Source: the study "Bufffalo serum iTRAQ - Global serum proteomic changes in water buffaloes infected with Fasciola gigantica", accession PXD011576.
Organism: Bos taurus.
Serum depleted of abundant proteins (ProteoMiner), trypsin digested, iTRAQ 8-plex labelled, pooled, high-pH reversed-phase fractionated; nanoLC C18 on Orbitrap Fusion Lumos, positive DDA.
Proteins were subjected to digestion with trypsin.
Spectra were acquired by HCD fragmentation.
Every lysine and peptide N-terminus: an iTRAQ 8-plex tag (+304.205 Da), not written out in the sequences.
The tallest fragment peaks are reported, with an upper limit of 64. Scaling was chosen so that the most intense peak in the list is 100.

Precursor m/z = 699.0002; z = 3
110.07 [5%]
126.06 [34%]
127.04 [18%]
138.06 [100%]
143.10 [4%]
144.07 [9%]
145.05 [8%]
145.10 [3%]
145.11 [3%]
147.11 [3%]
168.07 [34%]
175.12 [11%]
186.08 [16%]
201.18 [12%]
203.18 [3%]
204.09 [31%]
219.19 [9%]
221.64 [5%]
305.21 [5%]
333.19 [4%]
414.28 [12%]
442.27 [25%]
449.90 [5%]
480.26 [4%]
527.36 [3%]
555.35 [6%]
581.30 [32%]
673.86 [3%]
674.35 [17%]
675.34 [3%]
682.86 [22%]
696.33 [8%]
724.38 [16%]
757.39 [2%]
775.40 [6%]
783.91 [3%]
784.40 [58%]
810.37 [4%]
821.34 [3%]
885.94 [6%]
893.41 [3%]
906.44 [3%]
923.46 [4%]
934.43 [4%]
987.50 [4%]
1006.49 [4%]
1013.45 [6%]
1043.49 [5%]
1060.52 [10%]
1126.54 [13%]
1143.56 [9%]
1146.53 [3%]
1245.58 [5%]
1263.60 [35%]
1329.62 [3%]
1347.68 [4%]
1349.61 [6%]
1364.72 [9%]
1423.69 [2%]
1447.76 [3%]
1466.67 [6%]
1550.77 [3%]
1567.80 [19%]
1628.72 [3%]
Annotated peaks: 175.12 (y1 +R); 333.19 (y3 +SA); 480.26 (y4 +F); 581.30 (y5 +T); 696.33 (y6 +D); 810.37 (y7 +N); 923.46 (y8 +L); 442.27 (b1 +H); 221.64 (b1++); 555.35 (b2 +L); 906.44 (y8-NH3); 414.28 (a1); 527.36 (a2); 138.06 (oxonium HexNAc fragment); 144.07 (oxonium HexNAc fragment); 168.07 (oxonium HexNAc-2H2O); 186.08 (oxonium HexNAc-H2O); 204.09 (oxonium HexNAc); 682.86 (Y0++); 784.40 (Y1++); 885.94 (Y2++); 1364.72 (Y0); 1567.80 (Y1); 110.07 (immonium H)
Best hit: HLN(HexNAc2Hex2)DTFSAR, fairly confident, 90%
PTMs: an N-glycan of composition HexNAc2Hex2 on N3 | Chemical formula: C80[13C]7H139N20[15N]O38 | Error: -0.4 ppm | Explained intensity: 60% | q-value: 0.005 | Neutral mass: 2093.979 Da | Residues the ladder does not order: S7-A8